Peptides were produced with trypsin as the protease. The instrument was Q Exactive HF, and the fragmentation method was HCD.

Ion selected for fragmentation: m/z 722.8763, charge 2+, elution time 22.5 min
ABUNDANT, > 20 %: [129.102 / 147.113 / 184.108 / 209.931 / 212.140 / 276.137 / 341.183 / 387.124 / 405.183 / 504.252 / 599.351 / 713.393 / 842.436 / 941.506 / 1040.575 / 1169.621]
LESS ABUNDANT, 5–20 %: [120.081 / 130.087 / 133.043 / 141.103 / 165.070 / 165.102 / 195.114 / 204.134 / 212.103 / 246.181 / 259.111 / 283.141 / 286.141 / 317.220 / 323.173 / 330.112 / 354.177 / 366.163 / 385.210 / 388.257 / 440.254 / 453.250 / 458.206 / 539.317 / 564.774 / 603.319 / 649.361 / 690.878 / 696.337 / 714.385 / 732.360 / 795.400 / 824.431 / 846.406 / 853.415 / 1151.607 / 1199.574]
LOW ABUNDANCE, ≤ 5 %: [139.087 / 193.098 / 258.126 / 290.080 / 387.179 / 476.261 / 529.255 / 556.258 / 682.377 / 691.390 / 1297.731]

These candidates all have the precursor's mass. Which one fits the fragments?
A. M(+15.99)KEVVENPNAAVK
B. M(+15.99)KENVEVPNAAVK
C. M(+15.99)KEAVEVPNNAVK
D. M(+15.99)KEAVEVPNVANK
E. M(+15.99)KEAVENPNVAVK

The answer is A. The b and y ions that match come to 21 for A, 15 for B, 11 for C, 7 for D and 11 for E.

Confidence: very strong
Peaks accounted for: 147.113 [y1] | 246.181 [y2] | 317.220 [y3] | 388.257 [y4] | 599.351 [y6] | 713.393 [y7] | 842.436 [y8] | 941.506 [y9] | 1040.575 [y10] | 1169.621 [y11] | 1297.731 [y12] | 649.361 [y12^2] | 276.137 [b2] | 405.183 [b3] | 504.252 [b4] | 603.319 [b5] | 732.360 [b6] | 846.406 [b7] | 529.255 [b9^2] | 564.774 [b10^2] | 1199.574 [b11] | 129.102 [y1-H2O] | 130.087 [y1-NH3] | 824.431 [y8-H2O] | 1151.607 [y11-H2O] | 212.140 [b2-CH4SO] | 258.126 [b2-H2O] | 259.111 [b2-NH3] | 341.183 [b3-CH4SO] | 440.254 [b4-CH4SO] | 539.317 [b5-CH4SO] | 556.258 [b10-NH3^2] | 690.878 [prec-CH4SO^2] | 184.108 [NP-CO internal] | 212.103 [NP internal] | 283.141 [PNA internal] | 354.177 [PNAA internal] | 453.250 [PNAAV internal]